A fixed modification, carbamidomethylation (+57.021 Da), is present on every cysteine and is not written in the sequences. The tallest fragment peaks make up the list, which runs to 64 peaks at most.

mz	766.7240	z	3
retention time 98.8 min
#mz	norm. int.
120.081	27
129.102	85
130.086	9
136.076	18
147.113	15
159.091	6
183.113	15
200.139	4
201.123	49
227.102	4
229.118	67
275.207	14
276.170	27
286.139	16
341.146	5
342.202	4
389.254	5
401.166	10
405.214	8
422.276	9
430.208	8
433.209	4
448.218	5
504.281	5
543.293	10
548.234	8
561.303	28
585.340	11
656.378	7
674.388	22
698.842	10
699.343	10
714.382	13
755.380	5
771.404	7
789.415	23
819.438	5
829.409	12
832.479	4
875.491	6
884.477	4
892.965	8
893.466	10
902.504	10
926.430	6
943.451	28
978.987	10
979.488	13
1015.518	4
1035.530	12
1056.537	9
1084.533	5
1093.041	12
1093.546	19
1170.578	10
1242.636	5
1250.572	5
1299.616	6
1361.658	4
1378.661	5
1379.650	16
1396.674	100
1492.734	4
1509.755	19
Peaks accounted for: 147.11: y1 +K | 275.21: y2 +K | 422.28: y3 +F | 585.34: y4 +Y | 714.38: y5 +E | 829.41: y6 +D | 943.45: y7 +N | 1056.54: y8 +L | 1170.58: y9 +N | 1299.62: y10 +E | 1396.67: y11 +P | 698.84: y11++ | 1509.76: y12 +L | 755.38: y12++ | 819.44: y13++ +K | 892.97: y14++ +F | 978.99: y16++ +GD | 1035.53: y17++ +L | 1093.04: y18++ +D | 229.12: b2 +ID | 342.20: b3 +L | 789.42: b7 | 902.50: b8 +L | 1242.64: b11 +PEN | 129.10: y1-H2O | 130.09: y1-NH3 | 926.43: y7-NH3 | 1378.66: y11-H2O | 1379.65: y11-NH3 | 1492.73: y12-NH3 | 1084.53: y18-NH3++ | 771.40: b7-H2O | 201.12: a2 | 227.10: int(PE) | 276.17: int(FK) | 286.14: int(DLG) | 341.15: int(PEN) | 389.25: int(FKL) | 401.17: int(DLGD) | 433.21: int(LGDF) | 448.22: int(GDFK) | 504.28: int(DFKL) | 120.08: imm(F) | 136.08: imm(Y) | 699.34: y11++ M+1 | 893.47: y14++ M+1 | 979.49: y16++ M+1 | 1093.55: y18++ M+1
Possible sequences:
* IDLGDFKLPENLNDEYFKK (99%)
Chemical formula: C106H160N24O33 | Theoretical neutral mass: 2297.1580 Da | Share of listed intensity explained: 85% | Backbone bonds with an ion: 17 of 18 | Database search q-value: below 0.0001 | Protein: Large ribosomal subunit protein eL6 (LOC113503104, A0A7E5WJ27) | Location: 178-196

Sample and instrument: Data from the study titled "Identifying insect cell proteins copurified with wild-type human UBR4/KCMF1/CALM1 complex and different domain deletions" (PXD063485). organism=Trichoplusia ni. Cleaved with trypsin. Acquired on Orbitrap Exploris 480 with HCD.